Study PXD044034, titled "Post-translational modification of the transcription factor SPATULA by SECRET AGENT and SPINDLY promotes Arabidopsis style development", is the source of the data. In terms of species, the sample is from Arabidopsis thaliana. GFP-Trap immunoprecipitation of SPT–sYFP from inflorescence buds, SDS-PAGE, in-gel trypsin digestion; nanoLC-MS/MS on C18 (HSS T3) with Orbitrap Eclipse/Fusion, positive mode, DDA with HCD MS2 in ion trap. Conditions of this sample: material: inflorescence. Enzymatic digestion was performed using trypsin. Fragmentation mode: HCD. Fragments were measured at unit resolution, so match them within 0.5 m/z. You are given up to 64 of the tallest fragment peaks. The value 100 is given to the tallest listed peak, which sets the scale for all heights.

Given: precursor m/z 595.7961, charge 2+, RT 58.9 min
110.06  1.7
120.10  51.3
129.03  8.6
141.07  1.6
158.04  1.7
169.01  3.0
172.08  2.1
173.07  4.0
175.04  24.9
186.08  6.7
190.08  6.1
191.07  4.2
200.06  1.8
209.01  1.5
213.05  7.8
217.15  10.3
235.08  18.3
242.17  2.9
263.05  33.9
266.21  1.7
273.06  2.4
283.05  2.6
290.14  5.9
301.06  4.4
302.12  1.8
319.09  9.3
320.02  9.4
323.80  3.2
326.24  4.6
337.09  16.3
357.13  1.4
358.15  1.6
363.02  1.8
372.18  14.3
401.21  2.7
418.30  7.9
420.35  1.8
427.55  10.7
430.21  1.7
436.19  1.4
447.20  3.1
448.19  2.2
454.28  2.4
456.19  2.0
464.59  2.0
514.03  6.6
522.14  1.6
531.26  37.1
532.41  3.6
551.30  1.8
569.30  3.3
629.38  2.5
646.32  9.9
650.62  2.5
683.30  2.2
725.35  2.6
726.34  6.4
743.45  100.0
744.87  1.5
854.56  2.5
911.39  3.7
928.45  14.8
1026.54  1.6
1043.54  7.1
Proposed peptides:
1) FDGQPDLKDR [very strong]
Chemical formula: C51H79N15O18
Calculated monoisotopic mass: 1189.5728 Da
Explained intensity: 60%
Bond coverage: 9 of 9
Order not shown by the fragments: none
Peaks accounted for:
175.04: y1
235.08: a2
263.05: b2
273.06: y2-NH3
290.14: y2
320.02: b3
323.80: y5++
372.18: y6++
401.21: y3-NH3
418.30: y3
448.19: b4
531.26: y4
532.41: y4 isotope
629.38: y5-NH3
646.32: y5
725.35: y6-H2O
726.34: y6-NH3
743.45: y6
911.39: y8-NH3
928.45: y8
1043.54: y9